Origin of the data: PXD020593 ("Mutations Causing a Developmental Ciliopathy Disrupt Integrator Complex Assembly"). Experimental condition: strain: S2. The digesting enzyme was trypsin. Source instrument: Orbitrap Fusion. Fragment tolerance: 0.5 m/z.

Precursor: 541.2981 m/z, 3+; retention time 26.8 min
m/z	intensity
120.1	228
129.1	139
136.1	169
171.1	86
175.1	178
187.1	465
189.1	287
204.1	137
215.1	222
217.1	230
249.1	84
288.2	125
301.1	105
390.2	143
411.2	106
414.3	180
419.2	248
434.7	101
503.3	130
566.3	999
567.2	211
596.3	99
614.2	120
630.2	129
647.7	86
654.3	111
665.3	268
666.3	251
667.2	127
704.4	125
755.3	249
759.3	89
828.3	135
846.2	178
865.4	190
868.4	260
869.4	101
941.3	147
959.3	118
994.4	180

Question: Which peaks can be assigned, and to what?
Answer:
129.1 y1-H2O
136.1 immonium Y
187.1 y2-NH3
204.1 y2
301.1 b3
390.2 y4
414.3 b4
503.3 y5
614.2 b6

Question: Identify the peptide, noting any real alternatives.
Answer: KDGLISLTQYLADGK [near certain, 99%]

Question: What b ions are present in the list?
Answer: b3, b4 and b6.